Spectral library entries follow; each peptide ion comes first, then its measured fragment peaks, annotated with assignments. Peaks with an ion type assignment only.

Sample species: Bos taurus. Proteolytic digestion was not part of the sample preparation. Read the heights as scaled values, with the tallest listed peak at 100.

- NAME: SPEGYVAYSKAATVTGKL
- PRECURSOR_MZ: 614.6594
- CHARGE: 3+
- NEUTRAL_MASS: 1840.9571
1841.957|100 precursor
1754.921|73 y17
1657.874|45 y16
1528.832|39 y15
1308.746|11 y13
1209.683|11 y12
1639.864|11 y16-H2O
185.092|8 b2
1471.814|8 y14
760.455|8 y8
157.097|8 a2
1138.644|7 y11
975.579|6 y10
1736.914|4 y17-H2O
186.123|4 internal GK
689.417|4 y7
314.134|4 b3
618.380|4 y6
704.319|3 b7
418.265|3 y4
867.386|3 b8
136.075|3 Y immonium
1153.559|3 b11
633.284|2 b6
534.218|2 b5
506.223|2 a5
888.549|2 y9
371.155|2 b4
287.170|2 internal SKA
317.217|2 y3
296.123|2 b3-H2O
954.417|2 b9
517.331|2 y5
216.134|2 internal SK
260.196|1 y2
227.102|1 internal PE
102.055|1 E immonium
Confidence in the match: confident, 99%

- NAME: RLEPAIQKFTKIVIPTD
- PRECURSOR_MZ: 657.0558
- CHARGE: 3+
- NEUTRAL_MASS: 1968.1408
1638.004|100 b14
1969.141|53 precursor
332.144|28 y3
1524.923|27 b13
1425.853|10 b12
1620.977|7 b14-NH3
680.407|4 b6
808.466|4 b7
567.324|4 b5
1496.926|4 a13
1735.053|4 b15
235.092|3 y2
120.080|2 F immonium
314.133|2 y3-H2O
445.228|2 y4
936.558|2 b8
399.232|1 b3
542.318|1 b9++
Confidence in the match: confident, 99%